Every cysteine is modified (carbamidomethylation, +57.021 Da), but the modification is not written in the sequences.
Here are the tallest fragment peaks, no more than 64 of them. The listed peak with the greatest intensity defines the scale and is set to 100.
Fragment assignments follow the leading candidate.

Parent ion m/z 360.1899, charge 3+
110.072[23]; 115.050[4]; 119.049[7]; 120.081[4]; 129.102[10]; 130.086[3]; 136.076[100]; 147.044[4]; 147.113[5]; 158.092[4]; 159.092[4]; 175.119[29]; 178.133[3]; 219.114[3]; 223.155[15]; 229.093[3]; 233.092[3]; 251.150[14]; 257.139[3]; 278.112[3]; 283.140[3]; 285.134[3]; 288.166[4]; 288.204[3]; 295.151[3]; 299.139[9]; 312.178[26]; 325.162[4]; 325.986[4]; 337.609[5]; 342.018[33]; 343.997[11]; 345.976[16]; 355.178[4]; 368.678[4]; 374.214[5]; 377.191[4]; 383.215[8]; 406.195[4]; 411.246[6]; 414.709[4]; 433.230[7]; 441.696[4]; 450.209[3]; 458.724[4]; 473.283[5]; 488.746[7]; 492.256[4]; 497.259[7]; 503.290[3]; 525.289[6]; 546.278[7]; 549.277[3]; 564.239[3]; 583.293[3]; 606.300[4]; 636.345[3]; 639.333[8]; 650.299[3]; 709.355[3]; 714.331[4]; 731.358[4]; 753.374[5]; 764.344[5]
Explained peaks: 110.07 -> H immonium | 136.08 -> Y immonium | 158.09 -> y1-NH3 | 175.12 -> y1 | 223.16 -> a2 | 251.15 -> b2 | 283.14 -> PGQ internal | 295.15 -> y2-NH3 | 312.18 -> y2 | 383.22 -> y3 | 406.20 -> y7-NH3++ | 414.71 -> y7++ | 546.28 -> y4 | 714.33 -> y6-NH3 | 731.36 -> y6
Sequence: HIPGQYAHR, probability 0.99
Modified residues: none; Precursor error: +1.0 ppm; Share of listed intensity explained: 48%; Bonds covered: 6 of 8; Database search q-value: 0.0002; Protein match: Tetraspanin/Peripherin (A0A0F7SK86); Location: 155-163; Taxon: Phaffia rhodozyma; Neutral mass: 1077.548 Da; Order not fixed by the main ion series: H1-I2, G4-Q5

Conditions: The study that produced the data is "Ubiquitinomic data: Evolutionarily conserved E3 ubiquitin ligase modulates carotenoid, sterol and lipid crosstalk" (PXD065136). Species of origin: Phaffia rhodozyma. The sample: strain: CBS 6938; genotype: wild type; material: cells; time: 12 h culture; extract: K-ε-GG ubiquitin remnant peptide enrichment. Protein cleavage by trypsin. Mass spectrometer Q Exactive HF-X, fragmentation HCD.